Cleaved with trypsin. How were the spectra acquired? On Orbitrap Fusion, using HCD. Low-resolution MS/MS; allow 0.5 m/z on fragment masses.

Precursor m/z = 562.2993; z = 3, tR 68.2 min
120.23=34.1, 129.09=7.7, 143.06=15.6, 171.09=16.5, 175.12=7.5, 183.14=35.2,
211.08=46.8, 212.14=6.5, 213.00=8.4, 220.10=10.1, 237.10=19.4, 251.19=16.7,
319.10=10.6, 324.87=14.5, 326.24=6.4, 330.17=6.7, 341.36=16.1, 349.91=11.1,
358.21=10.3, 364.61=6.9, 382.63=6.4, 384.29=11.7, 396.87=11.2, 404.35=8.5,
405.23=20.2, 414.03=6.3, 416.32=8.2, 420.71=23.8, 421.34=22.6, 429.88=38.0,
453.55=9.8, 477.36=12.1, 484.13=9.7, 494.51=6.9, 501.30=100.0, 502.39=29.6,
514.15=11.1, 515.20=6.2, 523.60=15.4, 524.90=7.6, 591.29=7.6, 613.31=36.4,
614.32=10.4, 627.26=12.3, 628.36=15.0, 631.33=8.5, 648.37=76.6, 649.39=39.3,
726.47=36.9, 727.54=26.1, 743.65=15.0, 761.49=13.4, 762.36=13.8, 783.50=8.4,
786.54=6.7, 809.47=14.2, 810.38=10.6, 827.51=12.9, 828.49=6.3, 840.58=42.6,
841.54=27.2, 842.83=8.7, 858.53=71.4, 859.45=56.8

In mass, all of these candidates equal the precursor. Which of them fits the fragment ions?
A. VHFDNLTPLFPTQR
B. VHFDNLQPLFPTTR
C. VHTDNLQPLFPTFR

Option A. The number of matched b and y ions is 15 for A, 6 for B and 5 for C.

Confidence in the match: near certain
Peak identities: y_1 +R at 175.12 | y_3 +TQ at 404.35 | y_4 +P at 501.30 | y_4++ at 251.19 | y_5 +F at 648.37 | y_5++ at 324.87 | y_6 +L at 761.49 | y_7 +P at 858.53 | y_7++ at 429.88 | b_2 +VH at 237.10 | b_3 +F at 384.29 | b_5 +DN at 613.31 | b_6 +L at 726.47 | b_7 +T at 827.51 | y_5-NH3 at 631.33 | b_7-H2O at 809.47 | b_7-H2O++ at 405.23 | immonium F at 120.23 | y_4 isotope at 502.39 | b_5 isotope at 614.32 | y_5 isotope at 649.39 | b_7 isotope at 828.49